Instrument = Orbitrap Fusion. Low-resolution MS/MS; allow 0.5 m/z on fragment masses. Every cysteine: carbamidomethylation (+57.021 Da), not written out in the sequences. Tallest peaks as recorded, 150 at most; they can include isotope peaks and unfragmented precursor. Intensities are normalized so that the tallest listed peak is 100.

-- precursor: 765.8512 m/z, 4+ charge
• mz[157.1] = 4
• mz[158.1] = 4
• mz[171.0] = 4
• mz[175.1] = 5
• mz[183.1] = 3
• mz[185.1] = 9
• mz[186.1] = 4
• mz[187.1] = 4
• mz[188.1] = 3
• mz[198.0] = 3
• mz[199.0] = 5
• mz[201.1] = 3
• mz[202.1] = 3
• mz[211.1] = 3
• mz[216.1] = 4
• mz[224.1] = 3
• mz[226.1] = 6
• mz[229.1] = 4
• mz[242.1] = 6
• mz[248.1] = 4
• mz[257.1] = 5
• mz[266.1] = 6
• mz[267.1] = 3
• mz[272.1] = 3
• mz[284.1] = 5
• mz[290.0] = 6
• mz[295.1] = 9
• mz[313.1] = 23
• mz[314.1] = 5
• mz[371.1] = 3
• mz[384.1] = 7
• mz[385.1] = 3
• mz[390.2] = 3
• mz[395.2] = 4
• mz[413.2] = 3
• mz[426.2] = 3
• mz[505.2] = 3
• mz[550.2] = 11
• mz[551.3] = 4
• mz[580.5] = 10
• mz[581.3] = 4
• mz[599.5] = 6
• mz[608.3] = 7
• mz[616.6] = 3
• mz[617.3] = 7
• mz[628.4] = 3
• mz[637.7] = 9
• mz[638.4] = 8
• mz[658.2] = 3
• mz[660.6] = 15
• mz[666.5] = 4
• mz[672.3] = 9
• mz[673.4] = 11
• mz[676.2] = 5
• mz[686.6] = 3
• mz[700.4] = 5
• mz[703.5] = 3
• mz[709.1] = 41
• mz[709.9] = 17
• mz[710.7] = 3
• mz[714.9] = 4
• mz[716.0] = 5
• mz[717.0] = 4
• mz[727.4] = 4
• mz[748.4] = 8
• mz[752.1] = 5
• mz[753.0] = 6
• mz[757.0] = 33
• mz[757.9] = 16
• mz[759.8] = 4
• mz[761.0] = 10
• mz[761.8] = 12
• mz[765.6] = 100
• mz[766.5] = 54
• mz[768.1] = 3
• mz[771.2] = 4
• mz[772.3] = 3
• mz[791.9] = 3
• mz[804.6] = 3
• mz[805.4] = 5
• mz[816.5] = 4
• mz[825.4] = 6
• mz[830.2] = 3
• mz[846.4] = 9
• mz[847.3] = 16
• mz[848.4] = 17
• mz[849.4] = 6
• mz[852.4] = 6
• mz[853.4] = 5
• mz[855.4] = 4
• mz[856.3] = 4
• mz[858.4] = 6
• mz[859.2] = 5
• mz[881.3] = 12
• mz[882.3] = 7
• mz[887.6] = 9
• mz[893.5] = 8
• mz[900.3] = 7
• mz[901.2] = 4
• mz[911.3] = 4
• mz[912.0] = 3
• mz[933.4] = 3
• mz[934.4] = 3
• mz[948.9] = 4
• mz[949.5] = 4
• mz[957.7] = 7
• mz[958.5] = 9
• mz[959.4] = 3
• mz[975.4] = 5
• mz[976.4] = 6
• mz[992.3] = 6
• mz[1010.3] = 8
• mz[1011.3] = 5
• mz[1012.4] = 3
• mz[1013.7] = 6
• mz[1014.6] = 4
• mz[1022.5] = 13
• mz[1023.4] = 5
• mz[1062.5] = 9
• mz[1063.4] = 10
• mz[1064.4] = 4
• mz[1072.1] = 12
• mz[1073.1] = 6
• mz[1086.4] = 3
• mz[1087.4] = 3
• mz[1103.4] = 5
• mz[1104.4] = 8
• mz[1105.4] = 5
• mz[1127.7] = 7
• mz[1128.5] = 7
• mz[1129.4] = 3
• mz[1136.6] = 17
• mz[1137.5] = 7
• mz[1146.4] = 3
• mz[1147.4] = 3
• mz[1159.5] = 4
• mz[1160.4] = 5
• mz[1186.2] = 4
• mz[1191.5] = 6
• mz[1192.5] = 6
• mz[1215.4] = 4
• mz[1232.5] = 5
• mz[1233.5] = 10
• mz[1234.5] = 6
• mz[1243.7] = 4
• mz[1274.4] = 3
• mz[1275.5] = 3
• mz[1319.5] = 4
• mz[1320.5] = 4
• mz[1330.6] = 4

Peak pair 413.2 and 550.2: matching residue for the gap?
Gap: 137.0 | Match: histidine (H) | Residue mass: 137.1

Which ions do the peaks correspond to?
313.1 b3-NH3+, 1136.6 y19++, 1022.5 y17++, 1072.1 y18++, 881.3 y7+, 550.2 y4+, 1063.4 y18-NH3++ or y18-H2O++, 1233.5 y10+, 761.0 y13++, 1010.3 y8+, 893.5 y15++, 900.3 b9-H2O+, 882.3 y7+ 13C, 825.4 y14++, 1234.5 y10+ 13C, 284.1 y2+, 1011.3 y8+ 13C, 901.2 b9-H2O+ 13C, 216.1 b2+, 1243.7 y21++, 551.3 y4+ 13C, 1186.2 y20++, 1330.6 y23++, 1275.5 b12+, 413.2 y3+

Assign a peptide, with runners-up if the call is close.
QSNASSDVEVEEK[Label:13C(6)15N(2)]ETSVSK[Label:13C(6)15N(2)]EDTDHEEK[Label:13C(6)15N(2)] - 0.99